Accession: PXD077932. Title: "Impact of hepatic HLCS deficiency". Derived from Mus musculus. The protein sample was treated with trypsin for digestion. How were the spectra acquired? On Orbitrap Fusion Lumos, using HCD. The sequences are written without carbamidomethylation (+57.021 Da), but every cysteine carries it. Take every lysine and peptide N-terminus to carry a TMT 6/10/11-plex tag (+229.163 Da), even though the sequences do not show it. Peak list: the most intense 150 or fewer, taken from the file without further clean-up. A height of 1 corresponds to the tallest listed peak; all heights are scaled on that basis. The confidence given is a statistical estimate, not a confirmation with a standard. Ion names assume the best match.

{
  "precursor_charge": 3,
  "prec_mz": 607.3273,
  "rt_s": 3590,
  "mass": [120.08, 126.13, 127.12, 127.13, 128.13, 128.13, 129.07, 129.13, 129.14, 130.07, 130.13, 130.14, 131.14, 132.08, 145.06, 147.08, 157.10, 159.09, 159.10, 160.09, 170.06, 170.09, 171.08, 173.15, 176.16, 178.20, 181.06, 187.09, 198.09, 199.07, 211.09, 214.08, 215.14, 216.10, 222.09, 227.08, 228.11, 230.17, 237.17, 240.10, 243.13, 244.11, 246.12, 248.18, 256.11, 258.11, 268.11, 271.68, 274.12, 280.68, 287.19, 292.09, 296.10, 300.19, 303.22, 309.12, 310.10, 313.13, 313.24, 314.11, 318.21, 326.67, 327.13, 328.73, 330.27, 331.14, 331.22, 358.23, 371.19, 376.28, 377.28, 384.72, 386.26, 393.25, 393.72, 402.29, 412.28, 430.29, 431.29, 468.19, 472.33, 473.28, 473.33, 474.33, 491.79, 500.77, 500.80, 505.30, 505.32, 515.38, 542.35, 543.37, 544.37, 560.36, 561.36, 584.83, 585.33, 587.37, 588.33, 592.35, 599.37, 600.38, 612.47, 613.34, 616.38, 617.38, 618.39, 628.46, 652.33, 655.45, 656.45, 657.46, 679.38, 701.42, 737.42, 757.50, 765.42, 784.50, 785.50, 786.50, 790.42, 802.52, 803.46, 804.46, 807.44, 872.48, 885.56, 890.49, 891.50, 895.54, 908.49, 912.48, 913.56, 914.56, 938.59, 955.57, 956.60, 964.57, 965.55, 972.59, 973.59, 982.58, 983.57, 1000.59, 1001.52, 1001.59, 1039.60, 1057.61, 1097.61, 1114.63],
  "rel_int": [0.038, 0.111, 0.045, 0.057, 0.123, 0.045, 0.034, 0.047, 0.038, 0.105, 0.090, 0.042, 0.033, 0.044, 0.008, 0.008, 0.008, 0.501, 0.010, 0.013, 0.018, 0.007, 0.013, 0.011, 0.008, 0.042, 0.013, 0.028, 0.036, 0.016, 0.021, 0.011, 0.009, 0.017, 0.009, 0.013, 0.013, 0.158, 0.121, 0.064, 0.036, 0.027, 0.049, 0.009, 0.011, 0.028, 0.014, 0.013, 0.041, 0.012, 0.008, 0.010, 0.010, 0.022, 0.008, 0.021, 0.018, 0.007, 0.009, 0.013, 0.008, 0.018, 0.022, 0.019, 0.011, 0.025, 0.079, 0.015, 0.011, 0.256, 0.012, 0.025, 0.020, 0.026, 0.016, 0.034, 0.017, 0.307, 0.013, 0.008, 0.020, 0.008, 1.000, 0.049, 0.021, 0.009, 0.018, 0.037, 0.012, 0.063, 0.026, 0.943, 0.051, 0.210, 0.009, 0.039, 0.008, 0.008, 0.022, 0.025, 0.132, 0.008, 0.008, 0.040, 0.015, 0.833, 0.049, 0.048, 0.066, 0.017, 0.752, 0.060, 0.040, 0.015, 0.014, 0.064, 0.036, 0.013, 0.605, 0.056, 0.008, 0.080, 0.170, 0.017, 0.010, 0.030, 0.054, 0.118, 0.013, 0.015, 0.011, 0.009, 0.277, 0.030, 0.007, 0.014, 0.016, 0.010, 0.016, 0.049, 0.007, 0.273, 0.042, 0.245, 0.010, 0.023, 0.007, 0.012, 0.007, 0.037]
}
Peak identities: 120.08: immonium F, 126.13: reporter, 127.12: reporter, 127.13: reporter, 128.13: reporter, 128.13: reporter, 129.13: reporter, 129.14: reporter, 130.13: reporter, 130.14: reporter, 131.14: reporter, 230.17: tag ion, 358.23: b1, 376.28: y1, 377.28: y1 isotope, 505.30: b2, 505.32: y2, 588.33: b3-64, 592.35: y3, 652.33: b3, 679.38: y4, 701.42: b4-64, 737.42: a4, 765.42: b4, 790.42: y5-17, 807.44: y5, 908.49: y6, 912.48: b5
Top hit: QFM(ox)IFTQSSEK
Assignment confidence: 90%
Modified residues: oxidation on M3
Precursor error: +0.5 ppm
Share of listed intensity explained: 14%
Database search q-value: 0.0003
Measured neutral mass: 1818.960 Da
Residues whose order the peaks leave open: none